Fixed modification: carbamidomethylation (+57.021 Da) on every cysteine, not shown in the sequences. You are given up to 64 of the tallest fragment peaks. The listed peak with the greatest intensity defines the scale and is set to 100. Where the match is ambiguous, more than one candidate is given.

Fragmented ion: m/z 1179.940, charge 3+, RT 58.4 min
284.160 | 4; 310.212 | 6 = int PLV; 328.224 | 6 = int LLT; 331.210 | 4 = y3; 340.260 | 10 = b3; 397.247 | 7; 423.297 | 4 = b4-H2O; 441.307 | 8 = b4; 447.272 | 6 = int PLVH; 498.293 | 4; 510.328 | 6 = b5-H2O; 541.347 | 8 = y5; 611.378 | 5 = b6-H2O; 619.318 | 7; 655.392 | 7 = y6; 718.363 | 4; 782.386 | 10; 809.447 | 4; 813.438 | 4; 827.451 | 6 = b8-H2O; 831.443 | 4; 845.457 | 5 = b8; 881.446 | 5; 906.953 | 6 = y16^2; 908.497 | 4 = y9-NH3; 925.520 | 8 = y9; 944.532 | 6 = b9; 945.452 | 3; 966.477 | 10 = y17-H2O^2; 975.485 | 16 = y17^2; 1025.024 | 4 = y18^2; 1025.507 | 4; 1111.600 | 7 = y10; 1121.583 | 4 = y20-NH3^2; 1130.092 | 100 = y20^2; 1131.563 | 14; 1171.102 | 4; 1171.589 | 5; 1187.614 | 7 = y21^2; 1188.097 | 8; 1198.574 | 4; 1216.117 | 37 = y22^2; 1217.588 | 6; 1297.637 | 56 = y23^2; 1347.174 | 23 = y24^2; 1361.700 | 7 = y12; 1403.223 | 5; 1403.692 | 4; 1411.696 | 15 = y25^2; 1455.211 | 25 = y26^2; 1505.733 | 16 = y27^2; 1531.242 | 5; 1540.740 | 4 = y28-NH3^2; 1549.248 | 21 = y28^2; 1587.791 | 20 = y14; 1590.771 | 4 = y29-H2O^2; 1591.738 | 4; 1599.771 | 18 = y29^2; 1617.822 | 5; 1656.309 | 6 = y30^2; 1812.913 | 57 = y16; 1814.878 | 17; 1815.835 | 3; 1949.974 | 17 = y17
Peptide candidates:
* ILLTSTSEVYGDPLVHPQPESYWGNVNPIGVR: 0.99
Mods: none; Calculated monoisotopic mass: 3536.7940 Da; Intensity explained: 80%; Cleavages seen: 21 of 31; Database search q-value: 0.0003; Measured neutral mass: 3536.798 Da; Order taken from the database: P13-L14, P17-Q18, P19-E20, S21-Y22, G24-V26, P28-I29, G30-R32

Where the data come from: Cleaved with trypsin. Measured on Q Exactive HF.